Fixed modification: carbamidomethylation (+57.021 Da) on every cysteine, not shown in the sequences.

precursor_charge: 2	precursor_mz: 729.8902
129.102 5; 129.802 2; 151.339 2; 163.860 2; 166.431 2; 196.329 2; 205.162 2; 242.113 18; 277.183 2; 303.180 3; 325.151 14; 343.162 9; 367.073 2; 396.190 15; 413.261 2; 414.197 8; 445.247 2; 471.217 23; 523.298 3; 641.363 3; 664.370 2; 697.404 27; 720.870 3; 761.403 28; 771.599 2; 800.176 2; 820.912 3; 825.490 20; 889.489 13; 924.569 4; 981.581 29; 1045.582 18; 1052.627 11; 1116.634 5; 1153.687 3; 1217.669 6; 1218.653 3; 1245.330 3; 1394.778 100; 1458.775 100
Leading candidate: [Acetyl]-AQTAGVKPM[Oxidation]TIAGR
Assignment confidence: secure
Not ruled out: nothing close
Mods: acetylation on the N-terminus and oxidation on M9
Molecular formula: C61H107N19O20S
Calculated monoisotopic mass: 1457.7660 Da
Mass error: -0.1 ppm
Cleavages seen: 7 of 13
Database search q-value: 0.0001
From protein: Uncharacterized protein LOC113501967 (LOC113501967, A0A7E5WG41)
Protein's organism: Trichoplusia ni
Measured neutral mass: 1457.766 Da
Order not shown by the fragments: A1-Q2, P8-I11, A12-R14
Peak labels:
  242.113 b2
  303.180 y3
  325.151 b3-H2O
  343.162 b3
  396.190 b4-H2O
  414.197 b4
  445.247 y8++
  471.217 b5
  523.298 y10++
  664.370 y13-H2O++
  697.404 y7-CH4SO
  761.403 y7
  825.490 y8-CH4SO
  889.489 y8
  924.569 y9-CH4SO
  981.581 y10-CH4SO
  1045.582 y10
  1052.627 y11-CH4SO
  1116.634 y11
  1217.669 y12
  1458.775 parent

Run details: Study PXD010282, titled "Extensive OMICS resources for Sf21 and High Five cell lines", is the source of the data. The study covers Spodoptera frugiperda and Trichoplusia ni. Sample details: strain: High Five; material: cells; extract: tryptic peptides, high pH reversed-phase prefractionated; method: MaxQuant Andromeda peak list, HCD FTMS. The digesting enzyme was trypsin. The software merged each recognised isotope cluster into one peak at charge 1.